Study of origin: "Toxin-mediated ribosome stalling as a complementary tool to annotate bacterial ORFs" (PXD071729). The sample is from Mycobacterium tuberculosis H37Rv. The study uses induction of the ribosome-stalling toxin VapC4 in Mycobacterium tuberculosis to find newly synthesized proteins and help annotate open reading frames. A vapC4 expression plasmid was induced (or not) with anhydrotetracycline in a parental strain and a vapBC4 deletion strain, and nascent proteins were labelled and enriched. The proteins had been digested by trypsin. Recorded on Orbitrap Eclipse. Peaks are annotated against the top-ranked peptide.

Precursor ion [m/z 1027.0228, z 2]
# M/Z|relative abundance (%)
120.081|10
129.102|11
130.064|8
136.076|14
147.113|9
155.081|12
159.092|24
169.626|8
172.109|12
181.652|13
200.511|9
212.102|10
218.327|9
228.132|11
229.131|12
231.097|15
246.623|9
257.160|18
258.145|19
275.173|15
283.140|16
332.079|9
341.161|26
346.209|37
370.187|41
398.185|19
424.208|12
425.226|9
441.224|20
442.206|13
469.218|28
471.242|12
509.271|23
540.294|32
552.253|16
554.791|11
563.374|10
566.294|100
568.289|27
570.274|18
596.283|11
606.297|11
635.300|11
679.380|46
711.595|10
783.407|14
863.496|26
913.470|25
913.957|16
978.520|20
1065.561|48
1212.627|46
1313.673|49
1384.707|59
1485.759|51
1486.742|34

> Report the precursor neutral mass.
2052.031 Da, found by subtracting 1.00728 from the m/z and multiplying the difference by 2.

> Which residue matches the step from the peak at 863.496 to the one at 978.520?
The gap amounts to 115.024; the matching residue is aspartate (D) at residue mass 115.027.

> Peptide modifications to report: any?
No modification to report.

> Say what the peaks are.
120.08 -> imm F, 129.10 -> y1-H2O, 136.08 -> imm Y, 147.11 -> y1, 155.08 -> int GP, 159.09 -> imm W, 212.10 -> int GPG, 228.13 -> b3, 257.16 -> y2-H2O, 258.15 -> y2-NH3, 275.17 -> y2, 283.14 -> int AGPG, 341.16 -> int PGW, 346.21 -> y3, 398.19 -> int GPGW, 442.21 -> int PGWT, 509.27 -> y4, 540.29 -> a6, 566.29 -> y5, 568.29 -> b6, 679.38 -> y6, 863.50 -> y8, 913.47 -> y17^2, 978.52 -> y9, 1065.56 -> y10, 1212.63 -> y11, 1313.67 -> y12, 1384.71 -> y13, 1485.76 -> y14

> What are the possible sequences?
VAGPGWTATFSDALIGYAQK, probability 0.99

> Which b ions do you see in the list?
b3 and b6.